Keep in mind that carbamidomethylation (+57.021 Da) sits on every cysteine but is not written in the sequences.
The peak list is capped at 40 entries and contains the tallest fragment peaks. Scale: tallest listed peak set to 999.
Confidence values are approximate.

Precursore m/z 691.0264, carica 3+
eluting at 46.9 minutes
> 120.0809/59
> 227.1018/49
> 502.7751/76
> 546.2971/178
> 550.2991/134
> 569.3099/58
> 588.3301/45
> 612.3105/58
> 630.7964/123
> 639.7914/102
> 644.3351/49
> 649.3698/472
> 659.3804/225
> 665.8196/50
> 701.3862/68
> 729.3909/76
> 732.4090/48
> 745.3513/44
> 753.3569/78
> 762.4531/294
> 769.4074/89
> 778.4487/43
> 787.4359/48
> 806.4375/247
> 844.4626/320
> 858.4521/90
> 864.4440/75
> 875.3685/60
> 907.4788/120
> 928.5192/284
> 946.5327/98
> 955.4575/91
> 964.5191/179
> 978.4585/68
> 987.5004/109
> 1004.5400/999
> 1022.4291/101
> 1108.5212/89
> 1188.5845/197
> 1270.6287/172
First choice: SNPIVQMISEQGQLTAAGAR (0.90)
Modified residues: none; Molecular formula: C86H147N27O30S; Error: +2.2 ppm; Intensity explained: 18%; Protein: Prephenate dehydratase domain-containing protein (PPAR00522_LOCUS5723, A0A7S0UU47); Residues: 335-354; Stretches of unproven order: S1-I8, S9-Q11, T15-R20
Annotated peaks: 546.30 (y6) | 659.38 (y7) | 753.36 (b7-NH3) | 787.44 (y8) | 844.46 (y9) | 1188.58 (y12)

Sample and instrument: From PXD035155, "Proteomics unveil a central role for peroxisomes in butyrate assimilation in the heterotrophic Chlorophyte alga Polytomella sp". Sample origin: Polytomella sp. SAG 198.80. Sample details: strain: SAG 198.80; material: cells; medium: HBP medium with butyrate (1 gC/L); time: exponential growth phase. Enzyme used for proteolysis: trypsin. Measured on Q Exactive HF.